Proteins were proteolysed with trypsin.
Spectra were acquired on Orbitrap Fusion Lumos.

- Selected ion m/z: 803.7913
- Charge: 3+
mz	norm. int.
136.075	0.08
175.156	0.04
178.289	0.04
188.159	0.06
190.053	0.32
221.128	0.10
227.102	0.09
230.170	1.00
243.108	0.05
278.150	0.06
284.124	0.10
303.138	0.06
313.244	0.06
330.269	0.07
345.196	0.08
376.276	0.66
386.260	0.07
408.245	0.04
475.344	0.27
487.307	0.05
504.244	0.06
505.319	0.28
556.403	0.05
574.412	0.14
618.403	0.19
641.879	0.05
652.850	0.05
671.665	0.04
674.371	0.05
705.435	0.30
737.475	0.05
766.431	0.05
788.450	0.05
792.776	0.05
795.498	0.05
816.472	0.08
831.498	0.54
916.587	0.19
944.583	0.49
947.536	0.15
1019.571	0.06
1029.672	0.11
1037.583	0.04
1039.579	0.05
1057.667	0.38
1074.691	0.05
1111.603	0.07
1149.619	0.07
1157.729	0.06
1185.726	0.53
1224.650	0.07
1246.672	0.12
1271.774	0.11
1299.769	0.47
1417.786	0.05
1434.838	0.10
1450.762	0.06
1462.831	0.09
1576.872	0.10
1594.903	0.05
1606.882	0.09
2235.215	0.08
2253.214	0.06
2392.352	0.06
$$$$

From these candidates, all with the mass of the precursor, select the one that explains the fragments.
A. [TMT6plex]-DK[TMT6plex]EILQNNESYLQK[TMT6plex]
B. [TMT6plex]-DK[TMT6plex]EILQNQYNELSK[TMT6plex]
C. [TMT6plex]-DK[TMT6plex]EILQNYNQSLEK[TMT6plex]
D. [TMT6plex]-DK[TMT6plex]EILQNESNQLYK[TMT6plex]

C.

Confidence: 99%
Interpreted peaks:
376.276,y1
505.319,y2
618.403,y3
705.435,y4
947.536,y6
1224.650,y8
345.196,b1
831.498,b3
944.583,b4
1057.667,b5
1185.726,b6
1299.769,b7
1462.831,b8
1576.872,b9
487.307,y2-H2O
816.472,y5-NH3
408.245,y5-H2O²⁺
641.879,b7-NH3²⁺
916.587,a4
1029.672,a5
1157.729,a6
1271.774,a7
1434.838,a8
243.108,internal-QN
136.075,immonium Y
230.170,tag ion